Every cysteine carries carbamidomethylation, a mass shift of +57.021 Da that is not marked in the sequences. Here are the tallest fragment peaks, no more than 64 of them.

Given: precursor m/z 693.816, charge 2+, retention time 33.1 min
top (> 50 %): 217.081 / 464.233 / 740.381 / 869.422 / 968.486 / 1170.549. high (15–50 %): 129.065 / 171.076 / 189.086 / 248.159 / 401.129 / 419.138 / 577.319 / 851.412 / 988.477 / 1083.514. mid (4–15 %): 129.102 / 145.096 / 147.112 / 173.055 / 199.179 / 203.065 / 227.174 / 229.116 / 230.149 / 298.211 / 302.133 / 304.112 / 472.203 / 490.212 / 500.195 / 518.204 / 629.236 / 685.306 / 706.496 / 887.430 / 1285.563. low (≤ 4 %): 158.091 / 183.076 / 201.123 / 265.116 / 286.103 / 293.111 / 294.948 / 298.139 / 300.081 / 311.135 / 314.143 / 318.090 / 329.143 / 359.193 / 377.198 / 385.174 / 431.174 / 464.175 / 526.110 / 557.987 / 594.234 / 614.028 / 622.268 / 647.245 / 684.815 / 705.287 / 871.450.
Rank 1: TDSDVEYISETK
Reliability: 99%
Also possible: none in contention
Monoisotopic mass: 1385.6198 Da
Backbone bonds with an ion: 11 of 11
Order not shown by the fragments: none
Peak labels: y7 869.422 | b2 217.081 | y10 1170.549 | y4 464.233 | y6 740.381 | y8 968.486 | b4 419.138 | y5 577.319 | a2 189.086 | y2 248.159 | b4-H2O 401.129 | y9 1083.514 | y7-H2O 851.412 | y1-H2O 129.102 | b5 518.204 | y11 1285.563 | b5-H2O 500.195 | b3 304.112 | a5 490.212 | b6-H2O 629.236 | y1 147.112 | int. SDV 302.133 | y2-H2O 230.149 | int. DS 203.065 | p-NH3^2 685.306 | int. VE 229.116 | int. SDVE 431.174 | p-H2O^2 684.815 | y3-H2O 359.193 | int. DSD-H2O 300.081 | int. IS 201.123 | b6 647.245 | y3 377.198 | int. EY-CO 265.116 | b3-H2O 286.103 | int. DSD 318.090 | int. EY 293.111

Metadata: The sample was prepared from Homo sapiens. Fragmentation | HCD.